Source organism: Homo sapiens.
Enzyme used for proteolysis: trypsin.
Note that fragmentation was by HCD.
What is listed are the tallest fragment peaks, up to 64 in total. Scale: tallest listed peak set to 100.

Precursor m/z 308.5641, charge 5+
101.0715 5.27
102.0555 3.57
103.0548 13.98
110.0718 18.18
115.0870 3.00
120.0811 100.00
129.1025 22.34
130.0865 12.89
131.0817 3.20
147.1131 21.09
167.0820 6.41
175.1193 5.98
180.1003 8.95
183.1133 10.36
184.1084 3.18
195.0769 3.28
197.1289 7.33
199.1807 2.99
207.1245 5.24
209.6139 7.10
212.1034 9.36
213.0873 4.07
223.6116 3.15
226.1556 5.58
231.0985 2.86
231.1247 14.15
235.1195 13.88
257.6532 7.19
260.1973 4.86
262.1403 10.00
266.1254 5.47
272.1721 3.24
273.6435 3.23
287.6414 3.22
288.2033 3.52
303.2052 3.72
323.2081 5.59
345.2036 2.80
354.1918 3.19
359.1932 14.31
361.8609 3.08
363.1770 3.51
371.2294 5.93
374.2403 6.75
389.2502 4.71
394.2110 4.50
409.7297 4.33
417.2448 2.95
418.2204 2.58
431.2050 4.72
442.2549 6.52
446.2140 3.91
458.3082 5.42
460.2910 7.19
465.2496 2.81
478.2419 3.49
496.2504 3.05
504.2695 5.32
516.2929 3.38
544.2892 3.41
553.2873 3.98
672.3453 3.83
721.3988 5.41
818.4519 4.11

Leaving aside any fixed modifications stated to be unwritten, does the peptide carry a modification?
The answer is no.

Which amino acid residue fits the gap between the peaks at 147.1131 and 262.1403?
They sit 115.0272 apart, and that matches aspartate (D) (residue mass 115.0269).

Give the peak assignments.
101.0715 immonium Q | 110.0718 immonium H | 120.0811 immonium F | 129.1025 y1-18 | 130.0865 y1-17 | 147.1131 y1 | 180.1003 y3^2 | 184.1084 internal PN-28 | 207.1245 internal PH-28 | 212.1034 internal PN | 213.0873 internal PD | 226.1556 internal PK | 235.1195 internal PH | 262.1403 y2 | 266.1254 internal HQ | 323.2081 internal PPK | 359.1932 y3 | 361.8609 y9^3 | 363.1770 internal PHQ | 409.7297 y7^2 | 446.2140 internal PNPH | 465.2496 y8-17^2 | 478.2419 y4-18 | 496.2504 y4 | 672.3453 internal PPKHPD | 721.3988 y6 | 818.4519 y7

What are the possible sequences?
FPNPHQPPKHPDK
Match probability: 0.99
Could also be: none

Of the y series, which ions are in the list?
y1, y2, y3, y4, y6, y7 and y9.

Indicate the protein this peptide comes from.
Mucin-7 (MUC7, Q8TAX7), residues 84 to 96.

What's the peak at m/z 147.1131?
m/z 147.1131 represents y1, namely the last residue (K), charge 1+.

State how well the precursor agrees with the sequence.
Using the theoretical m/z of 308.5631, one obtains an error of +3.3 ppm.